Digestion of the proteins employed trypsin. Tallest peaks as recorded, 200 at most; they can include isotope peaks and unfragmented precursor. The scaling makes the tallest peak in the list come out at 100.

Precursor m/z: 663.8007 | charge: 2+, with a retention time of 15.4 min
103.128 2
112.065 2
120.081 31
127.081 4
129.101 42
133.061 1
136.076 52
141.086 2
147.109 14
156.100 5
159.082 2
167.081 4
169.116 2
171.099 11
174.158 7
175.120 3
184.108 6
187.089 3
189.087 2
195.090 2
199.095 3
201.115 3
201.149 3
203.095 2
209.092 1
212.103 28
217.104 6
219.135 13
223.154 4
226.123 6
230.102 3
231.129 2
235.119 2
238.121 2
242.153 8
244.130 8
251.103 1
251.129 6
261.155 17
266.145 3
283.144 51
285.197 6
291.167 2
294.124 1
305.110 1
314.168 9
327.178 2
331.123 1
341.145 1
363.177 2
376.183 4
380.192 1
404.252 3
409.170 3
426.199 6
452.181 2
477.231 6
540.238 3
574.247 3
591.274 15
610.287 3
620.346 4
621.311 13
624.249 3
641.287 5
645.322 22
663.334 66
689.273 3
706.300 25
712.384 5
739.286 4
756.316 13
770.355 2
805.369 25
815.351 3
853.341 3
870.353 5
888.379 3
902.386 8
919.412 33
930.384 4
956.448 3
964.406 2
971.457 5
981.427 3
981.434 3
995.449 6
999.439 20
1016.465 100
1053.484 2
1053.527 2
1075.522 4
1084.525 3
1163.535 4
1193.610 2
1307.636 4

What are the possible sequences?
YFPNVDNTDNK
Match confidence: very high, 99%

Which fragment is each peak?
{"120.081": "Imm-F", "129.101": "y1-H2O", "136.076": "Imm-Y", "184.108": "internal-PN-CO", "212.103": "internal-PN", "244.130": "y2-NH3", "261.155": "y2", "283.144": "a2", "331.123": "internal-DNT", "376.183": "y3", "426.199": "internal-PNVD", "477.231": "y4", "540.238": "internal-PNVDN", "574.247": "y5-NH3", "591.274": "y5", "641.287": "internal-PNVDNT", "689.273": "y6-NH3", "706.300": "y6", "805.369": "y7", "902.386": "y8-NH3", "919.412": "y8", "999.439": "y9-NH3", "1016.465": "y9", "1163.535": "y10"}

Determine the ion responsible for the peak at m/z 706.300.
Ion y6 is the peak at m/z 706.300: the last 6 residues (DNTDNK), charge 1+.

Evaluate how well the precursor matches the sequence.
The theoretical value, m/z 663.8017, yields a relative error of -1.5 ppm.

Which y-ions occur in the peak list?
y2, y3, y4, y5, y6, y7, y8, y9 and y10.

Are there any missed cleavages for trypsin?
It has none.